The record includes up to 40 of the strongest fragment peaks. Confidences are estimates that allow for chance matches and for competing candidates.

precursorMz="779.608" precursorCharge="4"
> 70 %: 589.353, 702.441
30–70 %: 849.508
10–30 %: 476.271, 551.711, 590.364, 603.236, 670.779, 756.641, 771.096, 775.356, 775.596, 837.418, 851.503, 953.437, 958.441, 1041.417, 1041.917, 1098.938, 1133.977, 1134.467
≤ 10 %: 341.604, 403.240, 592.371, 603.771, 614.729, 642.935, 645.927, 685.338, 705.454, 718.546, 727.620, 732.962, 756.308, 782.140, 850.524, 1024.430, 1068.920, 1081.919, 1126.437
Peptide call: NQC[Carbamidomethyl]TDHGADMISIHNEEENAFILDTLK (confidence 60%)
Precursor neutral mass: 3114.403 Da
Ion assignments: y4 476.271 | y5 589.353 | y6 702.441 | y7 849.508 | y25 3+ 958.441 | b18 2+ 1041.417 | b20 3+ 756.308 | p-NH3 4+ 775.356 | b20 3+ M+1 756.641 | b18 2+ M+1 1041.917

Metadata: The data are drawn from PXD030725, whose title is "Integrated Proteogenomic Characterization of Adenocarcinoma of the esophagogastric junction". The sample material stems from Homo sapiens. Conditions of this sample: material: esophagogastric junction tissue. The proteins were cleaved with trypsin. The spectra were recorded on autoflex.